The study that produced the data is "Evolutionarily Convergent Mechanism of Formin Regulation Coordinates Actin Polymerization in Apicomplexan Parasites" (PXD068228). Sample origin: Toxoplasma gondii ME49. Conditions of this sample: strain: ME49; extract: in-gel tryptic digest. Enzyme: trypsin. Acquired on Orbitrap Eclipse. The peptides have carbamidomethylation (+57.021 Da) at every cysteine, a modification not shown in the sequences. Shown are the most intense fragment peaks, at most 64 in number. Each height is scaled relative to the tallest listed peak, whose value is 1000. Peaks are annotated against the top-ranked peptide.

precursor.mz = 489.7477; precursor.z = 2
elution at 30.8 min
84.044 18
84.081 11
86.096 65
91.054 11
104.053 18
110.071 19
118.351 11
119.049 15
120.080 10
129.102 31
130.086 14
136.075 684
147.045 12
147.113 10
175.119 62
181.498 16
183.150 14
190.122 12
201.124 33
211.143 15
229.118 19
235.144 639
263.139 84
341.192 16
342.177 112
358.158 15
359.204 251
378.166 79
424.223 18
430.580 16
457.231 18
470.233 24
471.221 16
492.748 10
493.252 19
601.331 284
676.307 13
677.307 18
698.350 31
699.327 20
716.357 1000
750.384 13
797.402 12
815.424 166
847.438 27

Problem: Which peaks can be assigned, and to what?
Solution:
- y1, 175.119
- y3, 359.204
- y5, 601.331
- y6, 716.357
- y7, 815.424
- b2, 263.139
- b3, 378.166
- y3-H2O, 341.192
- y3-NH3, 342.177
- y4-H2O, 470.233
- y4-NH3, 471.221
- y6-H2O, 698.350
- a2, 235.144
- internal DL-CO, 201.124
- internal DL, 229.118
- internal VDLE, 457.231
- imm. E-H2O, 84.044
- imm. L/I, 86.096
- imm. Y, 136.075

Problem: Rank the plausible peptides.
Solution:
1. YVDLEPSR	99%

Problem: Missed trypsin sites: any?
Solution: Count: 0.

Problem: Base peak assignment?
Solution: It is y6 at m/z 716.357: the last 6 residues (DLEPSR), charge 1+.

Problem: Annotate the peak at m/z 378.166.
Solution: The peak at m/z 378.166 is b3: the first 3 residues (YVD), charge 1+.